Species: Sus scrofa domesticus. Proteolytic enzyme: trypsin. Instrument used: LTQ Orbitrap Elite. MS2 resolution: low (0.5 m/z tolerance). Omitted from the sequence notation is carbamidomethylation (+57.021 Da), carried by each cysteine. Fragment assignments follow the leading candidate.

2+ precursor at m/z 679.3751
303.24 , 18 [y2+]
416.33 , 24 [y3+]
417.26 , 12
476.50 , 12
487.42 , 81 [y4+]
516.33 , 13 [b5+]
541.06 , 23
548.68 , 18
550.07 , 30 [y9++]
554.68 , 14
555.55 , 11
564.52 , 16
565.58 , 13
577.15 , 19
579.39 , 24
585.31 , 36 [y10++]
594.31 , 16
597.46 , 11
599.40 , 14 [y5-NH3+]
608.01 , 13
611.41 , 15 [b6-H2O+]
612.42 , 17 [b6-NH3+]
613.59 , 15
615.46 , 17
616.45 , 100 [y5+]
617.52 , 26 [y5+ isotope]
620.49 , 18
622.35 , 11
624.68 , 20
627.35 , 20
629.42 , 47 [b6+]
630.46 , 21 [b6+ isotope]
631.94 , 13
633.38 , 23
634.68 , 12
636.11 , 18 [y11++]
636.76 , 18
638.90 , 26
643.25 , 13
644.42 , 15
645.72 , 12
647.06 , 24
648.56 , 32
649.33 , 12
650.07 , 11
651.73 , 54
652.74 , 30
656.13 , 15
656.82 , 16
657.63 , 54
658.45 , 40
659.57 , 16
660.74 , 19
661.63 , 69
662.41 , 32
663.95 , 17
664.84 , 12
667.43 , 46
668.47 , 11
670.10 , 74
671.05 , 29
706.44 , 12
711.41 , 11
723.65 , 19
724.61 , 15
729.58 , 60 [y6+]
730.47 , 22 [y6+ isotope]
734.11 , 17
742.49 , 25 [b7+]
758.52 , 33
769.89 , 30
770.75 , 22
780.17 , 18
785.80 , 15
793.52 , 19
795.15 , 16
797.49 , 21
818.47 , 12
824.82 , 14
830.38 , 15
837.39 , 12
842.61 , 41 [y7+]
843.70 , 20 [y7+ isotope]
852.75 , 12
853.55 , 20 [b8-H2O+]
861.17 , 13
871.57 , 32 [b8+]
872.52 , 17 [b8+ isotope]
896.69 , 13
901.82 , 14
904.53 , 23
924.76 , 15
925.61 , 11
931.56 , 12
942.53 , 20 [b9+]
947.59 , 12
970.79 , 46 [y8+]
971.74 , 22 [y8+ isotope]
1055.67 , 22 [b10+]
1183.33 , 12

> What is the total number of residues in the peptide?
Number of residues: 12.

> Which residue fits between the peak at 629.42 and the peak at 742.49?
That is a gap of 113.07, so it matches leucine or isoleucine (L/I) (residue mass 113.08).

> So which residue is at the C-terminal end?
Arginine (R)

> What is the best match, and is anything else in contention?
STAQQLLEALQR, secure, 99%

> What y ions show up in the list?
y2, y3, y4, y5, y6, y7, y8, y9, y10 and y11.

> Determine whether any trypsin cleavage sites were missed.
Zero.

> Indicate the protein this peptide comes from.
Epiplakin (A0A8D0NKH7), residues 1173 to 1184 (not unique: other genes encoding it, 5).

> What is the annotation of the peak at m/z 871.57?
The annotation at m/z 871.57 is b8+, which stands for the first 8 residues (STAQQLLE), charge 1+.